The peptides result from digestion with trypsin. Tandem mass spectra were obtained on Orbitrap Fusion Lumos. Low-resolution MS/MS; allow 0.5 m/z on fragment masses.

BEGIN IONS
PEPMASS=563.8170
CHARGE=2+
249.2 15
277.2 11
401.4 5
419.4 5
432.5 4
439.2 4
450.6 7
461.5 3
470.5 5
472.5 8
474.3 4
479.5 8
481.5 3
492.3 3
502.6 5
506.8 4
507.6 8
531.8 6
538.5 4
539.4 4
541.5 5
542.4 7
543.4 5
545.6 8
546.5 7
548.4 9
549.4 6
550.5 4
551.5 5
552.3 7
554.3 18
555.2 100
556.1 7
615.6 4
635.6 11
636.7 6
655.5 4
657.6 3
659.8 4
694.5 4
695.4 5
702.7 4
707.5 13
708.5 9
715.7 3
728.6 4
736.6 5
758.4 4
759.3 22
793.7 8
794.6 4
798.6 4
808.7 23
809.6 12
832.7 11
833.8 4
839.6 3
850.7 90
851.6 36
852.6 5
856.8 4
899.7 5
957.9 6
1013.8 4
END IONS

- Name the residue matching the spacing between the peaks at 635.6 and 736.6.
  The gap amounts to 101.0; the matching residue is threonine (T) at residue mass 101.0.

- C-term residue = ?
  Arginine (R).

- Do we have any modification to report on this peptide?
  No.

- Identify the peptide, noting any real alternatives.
  LYGGTYALLR - 99%

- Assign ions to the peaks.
  a2+ = 249.2, b2+ = 277.2, y3+ = 401.4, y4+ = 472.5, b5-H2O+ = 474.3, b5+ = 492.3, prec-H2O++ = 555.2, y5+ = 635.6, y5+ M+1 = 636.7, b6+ = 655.5, y6+ = 736.6, y7+ = 793.7, y7+ M+1 = 794.6, y8-H2O+ = 832.7, y8-H2O+ M+1 = 833.8, b8+ = 839.6, y8+ = 850.7, y8+ M+1 = 851.6, y9+ = 1013.8

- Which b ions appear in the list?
  b2, b5, b6 and b8.

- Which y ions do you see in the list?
  y3, y4, y5, y6, y7, y8 and y9.

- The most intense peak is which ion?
  The signal at m/z 555.2 corresponds to prec-H2O++, namely the whole peptide after loss of water.